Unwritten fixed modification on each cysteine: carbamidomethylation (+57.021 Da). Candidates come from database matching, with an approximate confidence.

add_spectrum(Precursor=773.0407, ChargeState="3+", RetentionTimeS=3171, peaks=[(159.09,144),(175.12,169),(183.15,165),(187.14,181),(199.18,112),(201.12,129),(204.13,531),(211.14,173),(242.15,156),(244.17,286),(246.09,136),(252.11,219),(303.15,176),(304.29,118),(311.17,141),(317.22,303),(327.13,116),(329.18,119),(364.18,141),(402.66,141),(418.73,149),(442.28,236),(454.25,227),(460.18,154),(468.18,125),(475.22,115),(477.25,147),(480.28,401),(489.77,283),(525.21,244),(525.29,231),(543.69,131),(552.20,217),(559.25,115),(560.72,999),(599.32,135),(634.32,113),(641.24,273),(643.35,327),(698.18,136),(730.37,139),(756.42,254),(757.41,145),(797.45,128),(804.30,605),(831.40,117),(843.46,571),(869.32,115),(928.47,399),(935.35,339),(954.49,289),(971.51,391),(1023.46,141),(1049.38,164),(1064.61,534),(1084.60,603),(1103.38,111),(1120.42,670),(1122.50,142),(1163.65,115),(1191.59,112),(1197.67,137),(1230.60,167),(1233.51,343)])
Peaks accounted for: [(204.13, "y2 +GK"), (317.22, "y3 +I"), (480.28, "y4 +Y"), (643.35, "y5 +Y"), (756.42, "y6 +L"), (843.46, "y7 +S"), (971.51, "y8 +Q"), (1084.60, "y9 +L"), (1197.67, "y10 +L"), (757.41, "y13 2+ +MNA"), (252.11, "b2 +NH"), (641.24, "b6"), (804.30, "b7 +Y"), (402.66, "b7 2+"), (935.35, "b8 +M"), (468.18, "b8 2+"), (1049.38, "b9 +N"), (525.21, "b9 2+"), (1120.42, "b10 +A"), (560.72, "b10 2+"), (1233.51, "b11 +L"), (954.49, "y8-NH3"), (477.25, "y8-H2O 2+"), (1103.38, "b10-NH3"), (552.20, "b10-NH3 2+"), (201.12, "int. SL"), (242.15, "int. LQ"), (246.09, "int. MN"), (311.17, "int. LQS-H2O"), (327.13, "int. YY"), (329.18, "int. LQS"), (364.18, "int. SLY")]
Shortlist:
* NHGATCYMNALLQSLYYIGK (99%)
Modified residues: only the fixed ones
Elemental formula: C103H157N27O30S2
Protein match: Ubiquitin carboxyl-terminal hydrolase family 2 protein (TGGT1_289330, S7UQR8)
Position in protein: 523-542
Precursor neutral mass: 2316.100 Da

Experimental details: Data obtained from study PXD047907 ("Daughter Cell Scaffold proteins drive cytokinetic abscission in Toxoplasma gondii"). The sample originates from Toxoplasma gondii GT1. Sample details: material: tachyzoites. The proteins were cleaved with trypsin. Run on Q Exactive.